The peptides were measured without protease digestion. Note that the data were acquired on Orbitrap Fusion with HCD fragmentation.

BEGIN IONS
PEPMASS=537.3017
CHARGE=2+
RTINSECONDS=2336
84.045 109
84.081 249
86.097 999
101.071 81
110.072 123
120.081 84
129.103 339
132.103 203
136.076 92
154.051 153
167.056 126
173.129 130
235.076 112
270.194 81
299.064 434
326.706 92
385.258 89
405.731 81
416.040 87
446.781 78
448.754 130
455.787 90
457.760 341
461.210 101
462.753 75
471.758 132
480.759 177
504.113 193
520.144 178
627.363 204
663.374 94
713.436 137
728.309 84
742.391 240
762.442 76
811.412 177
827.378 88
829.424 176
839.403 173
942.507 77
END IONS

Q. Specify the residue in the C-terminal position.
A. Leucine or isoleucine, i.e. L/I.

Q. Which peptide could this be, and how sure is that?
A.
* RLKNDDSLL: 99%

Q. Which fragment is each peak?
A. imm(K-NH3) 84.081, imm(L/I) 86.097, y1 132.103, b2 270.194, b8-H2O^2+ 462.753, b8^2+ 471.758, b5 627.363, b6 742.391, b7-H2O 811.412, b7 829.424, b8 942.507

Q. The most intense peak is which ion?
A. At m/z 86.097: imm(L/I), corresponding to the immonium ion of leucine or isoleucine.

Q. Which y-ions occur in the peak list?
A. y1.

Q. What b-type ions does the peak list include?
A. b2, b5, b6, b7 and b8.

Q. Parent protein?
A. Chromodomain-helicase-DNA-binding protein 1 (CHD1, O14646), residues 618 to 626 (not unique: other genes encoding it, 1).